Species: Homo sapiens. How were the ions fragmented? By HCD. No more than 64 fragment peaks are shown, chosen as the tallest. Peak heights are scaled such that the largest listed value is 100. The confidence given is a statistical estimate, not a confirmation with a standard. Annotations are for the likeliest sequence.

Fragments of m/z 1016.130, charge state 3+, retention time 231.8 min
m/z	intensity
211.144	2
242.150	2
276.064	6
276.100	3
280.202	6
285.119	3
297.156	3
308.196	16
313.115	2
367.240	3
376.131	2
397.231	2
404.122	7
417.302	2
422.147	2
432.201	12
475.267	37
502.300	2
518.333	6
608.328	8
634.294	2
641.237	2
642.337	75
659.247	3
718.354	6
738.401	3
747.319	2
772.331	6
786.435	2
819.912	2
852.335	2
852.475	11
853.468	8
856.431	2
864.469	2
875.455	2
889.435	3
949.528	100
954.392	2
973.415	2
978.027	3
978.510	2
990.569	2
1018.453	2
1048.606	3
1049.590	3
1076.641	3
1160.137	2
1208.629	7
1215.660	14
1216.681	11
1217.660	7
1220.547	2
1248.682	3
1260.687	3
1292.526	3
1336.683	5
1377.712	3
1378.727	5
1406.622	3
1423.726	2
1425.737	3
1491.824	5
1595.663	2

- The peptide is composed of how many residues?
  26 residues.

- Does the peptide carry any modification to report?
  Yes. Modification(s): carbamidomethylation on C2, carbamidomethylation on C9, carbamidomethylation on C17 and carbamidomethylation on C26.

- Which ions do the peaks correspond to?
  [(276.10, "y2 +PC(cam)"), (432.20, "y3 +R"), (642.34, "y5 +PI"), (852.48, "y7 +PI"), (949.53, "y8 +P"), (475.27, "y8^2+"), (1048.61, "y9 +V"), (1208.63, "y10 +C(cam)"), (1336.68, "y11 +Q"), (1423.73, "y12 +S"), (276.06, "b2 +DC(cam)"), (404.12, "b3 +Q"), (659.25, "b6 +PSA"), (772.33, "b7 +L"), (1292.53, "b11"), (738.40, "y6-NH3"), (641.24, "b6-H2O"), (376.13, "a3"), (211.14, "internal-PI"), (308.20, "internal-PPI"), (422.15, "internal-NC(cam)F"), (518.33, "internal-PPIPI")]

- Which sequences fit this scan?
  {"DC(cam)QPSALNC(cam)FVEAMSQC(cam)VPPIPIRPC(cam)": "very strong"}

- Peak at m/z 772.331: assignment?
  m/z 772.331, ion b7, the first 7 residues (DCQPSAL), charge 1+.